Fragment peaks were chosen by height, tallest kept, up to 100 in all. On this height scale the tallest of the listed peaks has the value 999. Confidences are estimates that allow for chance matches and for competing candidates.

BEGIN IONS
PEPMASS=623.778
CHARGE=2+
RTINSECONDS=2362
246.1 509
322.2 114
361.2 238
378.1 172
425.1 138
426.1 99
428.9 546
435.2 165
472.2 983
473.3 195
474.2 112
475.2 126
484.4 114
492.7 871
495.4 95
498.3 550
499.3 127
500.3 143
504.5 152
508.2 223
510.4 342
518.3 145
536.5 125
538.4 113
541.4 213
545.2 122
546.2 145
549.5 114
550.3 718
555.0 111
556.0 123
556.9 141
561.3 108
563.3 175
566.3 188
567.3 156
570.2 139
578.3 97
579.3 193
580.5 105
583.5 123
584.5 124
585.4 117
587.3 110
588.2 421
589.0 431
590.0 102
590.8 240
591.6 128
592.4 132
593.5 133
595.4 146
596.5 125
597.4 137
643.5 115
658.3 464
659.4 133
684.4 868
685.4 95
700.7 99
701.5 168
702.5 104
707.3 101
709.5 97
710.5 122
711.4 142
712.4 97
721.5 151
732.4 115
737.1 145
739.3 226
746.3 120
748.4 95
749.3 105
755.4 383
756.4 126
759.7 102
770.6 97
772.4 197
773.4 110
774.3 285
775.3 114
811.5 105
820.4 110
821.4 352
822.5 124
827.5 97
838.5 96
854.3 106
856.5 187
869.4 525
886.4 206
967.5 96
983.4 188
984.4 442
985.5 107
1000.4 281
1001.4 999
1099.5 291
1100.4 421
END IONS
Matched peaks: 246.1 (y2), 361.2 (y3), 498.3 (y4), 684.4 (y5), 755.4 (y6), 869.4 (y7), 984.4 (y8), 492.7 (y8^2), 1099.5 (y9), 550.3 (y9^2), 378.1 (b3), 563.3 (b5), 749.3 (b6), 886.4 (b7), 1001.4 (b8), 1100.4 (b9), 475.2 (b4-NH3), 545.2 (b5-H2O), 546.2 (b5-NH3), 983.4 (b8-H2O), 499.3 (y4 iso1), 685.4 (y5 iso1), 756.4 (y6 iso1), 985.5 (y8 iso1)
Proposed sequence: FN[+0.9840]DNAWHDVK
Confidence: 99%
Could also be: none
Modifications: deamidation on N2; Elemental formula: C56H75N15O18; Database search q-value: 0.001; Precursor neutral mass: 1245.541 Da; Order not shown by the fragments: none

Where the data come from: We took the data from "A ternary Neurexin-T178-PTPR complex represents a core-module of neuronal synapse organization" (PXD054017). The study covers Mus musculus and Rattus norvegicus. Sample details: material: brain membrane fraction; treatment: affinity purification with anti-NRX1-3; method: Orbitrap Elite, CID top10. Proteins were proteolysed with trypsin. Fragment ions were generated by CID. Expect fragment mass errors of up to 0.5 m/z.